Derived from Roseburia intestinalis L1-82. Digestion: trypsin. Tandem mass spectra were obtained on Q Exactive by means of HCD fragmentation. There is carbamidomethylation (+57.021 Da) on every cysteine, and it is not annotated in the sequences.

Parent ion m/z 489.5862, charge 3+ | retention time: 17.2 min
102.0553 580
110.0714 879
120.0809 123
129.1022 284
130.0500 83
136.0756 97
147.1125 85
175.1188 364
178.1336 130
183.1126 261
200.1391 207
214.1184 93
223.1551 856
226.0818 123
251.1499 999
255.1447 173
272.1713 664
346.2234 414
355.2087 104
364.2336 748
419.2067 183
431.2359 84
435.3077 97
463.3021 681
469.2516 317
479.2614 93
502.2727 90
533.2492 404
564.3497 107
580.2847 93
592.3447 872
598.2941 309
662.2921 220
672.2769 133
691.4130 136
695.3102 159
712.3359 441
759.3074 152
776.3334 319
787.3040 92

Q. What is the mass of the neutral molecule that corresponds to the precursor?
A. That works out to 1465.737 Da: (m/z − 1.00728) × 3.

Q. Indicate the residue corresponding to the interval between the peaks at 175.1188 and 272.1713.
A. The residue mass of proline (P) is 97.0528, which matches the gap of 97.0525.

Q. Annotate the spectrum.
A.
- 175.1188: y1+
- 272.1713: y2+
- 419.2067: y3+
- 533.2492: y4+
- 662.2921: y5+
- 776.3334: y6+
- 251.1499: b2+
- 364.2336: b3+
- 463.3021: b4+
- 592.3447: b5+
- 691.4130: b6+
- 598.2941: b10++
- 255.1447: y2-NH3+
- 355.2087: y3-CH4SO+
- 469.2516: y4-CH4SO+
- 712.3359: y6-CH4SO+
- 759.3074: y6-NH3+
- 346.2234: b3-H2O+
- 223.1551: a2+
- 435.3077: a4+
- 564.3497: a5+
- 214.1184: int VN
- 102.0553: imm. E
- 110.0714: imm. H

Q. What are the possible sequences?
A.
#1 HIIVEVNENM[+15.9949]PR (almost certain, 99%)

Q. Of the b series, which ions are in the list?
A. b2, b3, b4, b5, b6 and b10.

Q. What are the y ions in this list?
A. y1, y2, y3, y4, y5 and y6.